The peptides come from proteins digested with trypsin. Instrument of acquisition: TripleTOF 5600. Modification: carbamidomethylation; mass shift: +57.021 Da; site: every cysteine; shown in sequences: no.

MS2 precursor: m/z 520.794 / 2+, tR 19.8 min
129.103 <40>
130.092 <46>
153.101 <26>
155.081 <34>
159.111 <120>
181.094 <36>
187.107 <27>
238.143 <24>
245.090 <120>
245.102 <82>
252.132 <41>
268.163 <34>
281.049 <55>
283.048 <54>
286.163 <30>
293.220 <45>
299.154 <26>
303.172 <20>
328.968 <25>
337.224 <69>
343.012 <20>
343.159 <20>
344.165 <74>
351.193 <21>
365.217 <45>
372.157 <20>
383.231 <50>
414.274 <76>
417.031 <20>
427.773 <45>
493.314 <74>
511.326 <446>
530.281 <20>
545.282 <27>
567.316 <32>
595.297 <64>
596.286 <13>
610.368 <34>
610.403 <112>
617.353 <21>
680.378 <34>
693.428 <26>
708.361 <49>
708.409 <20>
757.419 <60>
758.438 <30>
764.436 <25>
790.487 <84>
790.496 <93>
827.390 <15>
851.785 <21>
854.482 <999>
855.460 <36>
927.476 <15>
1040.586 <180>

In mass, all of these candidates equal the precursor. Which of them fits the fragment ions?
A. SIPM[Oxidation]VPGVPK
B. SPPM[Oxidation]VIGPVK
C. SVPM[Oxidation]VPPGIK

C, sequence SVPM[Oxidation]VPPGIK. b and y ion matches: 0 for A, 0 for B and 6 for C.

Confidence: very high, 99%
Annotation: y8 854.482 | y5 511.326 | parent 1040.586 | a2 159.111 | y6 610.403 | y8-CH4SO 790.487 | y4 414.274 | int VPM[Oxidation] 344.165 | int PM[Oxidation]VPPG 595.297 | y7 757.419 | int PPGI 365.217 | y1-H2O 129.103 | int PG 155.081 | b2 187.107 | y7-CH4SO 693.428